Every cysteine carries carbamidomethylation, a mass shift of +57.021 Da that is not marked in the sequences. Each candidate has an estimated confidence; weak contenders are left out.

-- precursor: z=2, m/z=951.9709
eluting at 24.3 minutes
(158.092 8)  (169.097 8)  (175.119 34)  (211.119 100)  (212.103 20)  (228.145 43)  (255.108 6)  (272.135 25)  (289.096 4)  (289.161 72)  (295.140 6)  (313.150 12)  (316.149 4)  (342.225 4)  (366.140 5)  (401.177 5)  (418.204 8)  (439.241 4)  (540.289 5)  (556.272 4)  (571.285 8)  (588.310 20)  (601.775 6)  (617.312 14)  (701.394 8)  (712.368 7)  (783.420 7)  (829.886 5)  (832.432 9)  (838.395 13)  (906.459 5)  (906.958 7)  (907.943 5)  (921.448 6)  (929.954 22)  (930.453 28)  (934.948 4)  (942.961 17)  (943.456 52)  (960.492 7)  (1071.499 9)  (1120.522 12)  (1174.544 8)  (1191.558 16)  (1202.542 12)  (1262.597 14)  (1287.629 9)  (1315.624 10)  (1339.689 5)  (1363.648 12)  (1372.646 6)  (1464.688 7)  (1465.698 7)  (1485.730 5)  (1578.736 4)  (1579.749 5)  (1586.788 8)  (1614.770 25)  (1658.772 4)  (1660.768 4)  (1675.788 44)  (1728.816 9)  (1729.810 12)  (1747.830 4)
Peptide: ARPNTTAACQMLGLENR
Conf.: 99%
Calculated mass: 1901.9200 Da
Share of listed intensity explained: 78%
Source protein: Exported protein (VSAL_II0821, B6ES89)
Residues: 278-294
Neutral mass: 1901.927 Da
Annotation: y1 175.119 | y2 289.161 | y3 418.204 | y5 588.310 | y6 701.394 | y7 832.432 | y8 960.492 | y9 1120.522 | y10 1191.558 | y11 1262.597 | y12 1363.648 | y13 1464.688 | y14 1578.736 | y15 1675.788 | y15++ 838.395 | b2 228.145 | b4 439.241 | b5 540.289 | b7 712.368 | b10 1071.499 | b11 1202.542 | b11++ 601.775 | b12 1315.624 | b13 1372.646 | b14 1485.730 | b15 1614.770 | b16 1728.816 | y1-NH3 158.092 | y2-NH3 272.135 | y3-NH3 401.177 | y5-NH3 571.285 | y10-NH3 1174.544 | y15-NH3 1658.772 | y15-NH3++ 829.886 | y16-NH3++ 907.943 | b2-NH3 211.119 | a12 1287.629 | precursor-H2O++ 942.961 | int(PN) 212.103 | int(CQ) 289.096 | int(PNT-H2O) 295.140 | int(PNT) 313.150 | int(PNTTAA) 556.272 | y13 isotope 1465.698 | y14 isotope 1579.749 | b16 isotope 1729.810

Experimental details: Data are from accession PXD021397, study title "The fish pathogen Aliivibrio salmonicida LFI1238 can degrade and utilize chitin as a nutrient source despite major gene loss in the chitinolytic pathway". The analysed material came from Aliivibrio salmonicida LFI1238. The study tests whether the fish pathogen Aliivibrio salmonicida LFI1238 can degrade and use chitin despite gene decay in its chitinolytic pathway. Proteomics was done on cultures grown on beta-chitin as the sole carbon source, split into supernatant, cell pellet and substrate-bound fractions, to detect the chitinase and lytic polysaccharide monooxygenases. Sample conditions: strain: LFI1238; medium: minimal medium with 1% beta-chitin as sole carbon source; time: mid-exponential phase. The proteins had been digested by trypsin. Spectra were recorded on Q Exactive using HCD fragmentation.